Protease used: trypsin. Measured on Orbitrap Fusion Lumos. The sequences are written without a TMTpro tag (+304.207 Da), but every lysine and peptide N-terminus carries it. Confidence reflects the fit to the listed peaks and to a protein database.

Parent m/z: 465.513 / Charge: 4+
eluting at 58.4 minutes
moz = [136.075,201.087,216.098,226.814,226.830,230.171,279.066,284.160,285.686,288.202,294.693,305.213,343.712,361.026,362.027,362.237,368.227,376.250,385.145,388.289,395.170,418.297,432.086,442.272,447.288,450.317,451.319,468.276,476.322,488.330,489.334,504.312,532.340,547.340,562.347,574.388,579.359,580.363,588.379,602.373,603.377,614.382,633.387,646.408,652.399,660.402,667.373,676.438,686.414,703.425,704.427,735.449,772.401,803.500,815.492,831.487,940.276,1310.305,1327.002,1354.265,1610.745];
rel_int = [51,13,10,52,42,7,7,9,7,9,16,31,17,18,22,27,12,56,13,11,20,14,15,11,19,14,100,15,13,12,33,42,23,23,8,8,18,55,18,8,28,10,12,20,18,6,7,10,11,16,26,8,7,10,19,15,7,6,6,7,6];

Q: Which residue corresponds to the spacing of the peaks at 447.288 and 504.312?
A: The match is glycine (G): gap 57.024, residue mass 57.021.

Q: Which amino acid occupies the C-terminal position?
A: Residue: lysine (K).

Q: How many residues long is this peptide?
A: The peptide has 11 residues.

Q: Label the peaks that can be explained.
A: 451.32 y1 +K; 588.38 y2 +H; 294.69 y2²⁺; 735.45 y3 +F; 368.23 y3²⁺; 376.25 b1 +A; 447.29 b2 +A; 504.31 b3 +G; 667.37 b4 +Y; 136.08 immonium Y; 305.21 whole tag

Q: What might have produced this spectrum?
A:
1) AAGYTNIEFHK [99%]

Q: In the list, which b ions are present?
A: b1, b2, b3 and b4.

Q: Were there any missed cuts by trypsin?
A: The peptide contains none.

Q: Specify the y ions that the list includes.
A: y1, y2 and y3.